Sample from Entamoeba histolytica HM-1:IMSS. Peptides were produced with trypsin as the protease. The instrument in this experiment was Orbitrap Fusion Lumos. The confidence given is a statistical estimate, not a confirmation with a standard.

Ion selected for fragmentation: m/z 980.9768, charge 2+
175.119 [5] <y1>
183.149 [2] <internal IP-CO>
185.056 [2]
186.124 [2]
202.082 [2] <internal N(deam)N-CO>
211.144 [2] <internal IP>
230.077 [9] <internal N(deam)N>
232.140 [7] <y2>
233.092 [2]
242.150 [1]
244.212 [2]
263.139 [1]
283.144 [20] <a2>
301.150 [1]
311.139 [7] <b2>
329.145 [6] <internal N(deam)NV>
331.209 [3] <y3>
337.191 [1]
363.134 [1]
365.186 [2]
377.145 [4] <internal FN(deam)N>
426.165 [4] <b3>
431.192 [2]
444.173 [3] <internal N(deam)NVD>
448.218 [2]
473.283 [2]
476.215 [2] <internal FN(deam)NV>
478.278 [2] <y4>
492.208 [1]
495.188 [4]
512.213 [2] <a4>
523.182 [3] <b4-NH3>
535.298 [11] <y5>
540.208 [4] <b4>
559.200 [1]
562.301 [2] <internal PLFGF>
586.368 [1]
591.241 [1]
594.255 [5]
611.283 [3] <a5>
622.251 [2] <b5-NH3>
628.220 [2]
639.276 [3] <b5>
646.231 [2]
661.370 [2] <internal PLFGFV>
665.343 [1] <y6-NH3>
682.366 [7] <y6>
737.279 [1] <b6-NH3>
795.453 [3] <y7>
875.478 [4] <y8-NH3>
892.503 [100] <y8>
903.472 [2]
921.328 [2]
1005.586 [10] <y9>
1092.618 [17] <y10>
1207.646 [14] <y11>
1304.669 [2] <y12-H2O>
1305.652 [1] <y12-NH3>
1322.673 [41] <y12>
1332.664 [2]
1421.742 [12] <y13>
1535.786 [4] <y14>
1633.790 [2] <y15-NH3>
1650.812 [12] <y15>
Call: YFN(deam)NVDDSIPLFGFVGR
P(correct): 0.99
Other contenders: n/a
Modifications: deamidation on N3; Precursor mass error: +1.2 ppm; Intensity explained: 89%; Bond coverage: 15 of 16; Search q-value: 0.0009; From protein: Glycosyltransferase, putative (EHI_085980, C4M353); Precursor neutral mass: 1959.939 Da; Residues whose order the peaks leave open: Y1-F2